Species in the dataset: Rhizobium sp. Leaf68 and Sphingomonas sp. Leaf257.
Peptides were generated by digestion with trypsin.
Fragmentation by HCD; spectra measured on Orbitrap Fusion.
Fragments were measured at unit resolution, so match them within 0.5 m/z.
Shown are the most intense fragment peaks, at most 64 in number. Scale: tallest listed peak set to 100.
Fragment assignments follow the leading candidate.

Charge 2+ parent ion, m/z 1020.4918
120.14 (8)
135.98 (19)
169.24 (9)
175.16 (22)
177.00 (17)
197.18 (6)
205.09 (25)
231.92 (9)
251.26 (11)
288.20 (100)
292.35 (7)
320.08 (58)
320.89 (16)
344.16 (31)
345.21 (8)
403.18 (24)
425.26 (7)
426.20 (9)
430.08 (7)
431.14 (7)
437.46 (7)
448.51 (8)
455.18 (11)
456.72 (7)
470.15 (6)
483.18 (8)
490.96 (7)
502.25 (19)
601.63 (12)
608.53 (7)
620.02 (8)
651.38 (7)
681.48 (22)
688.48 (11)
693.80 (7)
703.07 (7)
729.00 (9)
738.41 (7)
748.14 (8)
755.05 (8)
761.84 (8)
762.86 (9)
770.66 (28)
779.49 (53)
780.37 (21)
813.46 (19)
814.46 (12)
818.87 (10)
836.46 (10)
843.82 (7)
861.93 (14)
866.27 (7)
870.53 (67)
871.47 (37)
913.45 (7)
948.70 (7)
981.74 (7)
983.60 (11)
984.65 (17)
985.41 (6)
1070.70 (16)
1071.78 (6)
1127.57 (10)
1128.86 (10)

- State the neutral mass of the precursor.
  By the relation M = (m/z − 1.00728) × 2, M is 2038.969 Da.

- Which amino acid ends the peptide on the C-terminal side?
  Residue: arginine (R).

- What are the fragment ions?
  {"y1": 175.16, "y2": 288.20, "y3": 403.18, "y4": 502.25, "y7": 813.46, "y8": 870.53, "y9": 983.60, "y10": 1070.70, "y11": 1127.57, "y13(2+)": 681.48, "y15(2+)": 779.49, "b2": 205.09, "b3": 320.08, "b4": 483.18, "b8": 913.45, "a2": 177.00, "a4": 455.18, "a6": 651.38, "F immonium": 120.14, "Y immonium": 135.98, "y7 iso1": 814.46, "y8 iso1": 871.47, "y10 iso1": 1071.78}

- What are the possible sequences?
  GFDYPVM(+15.99)SGSIGPDVVDIR
Match probability: 99%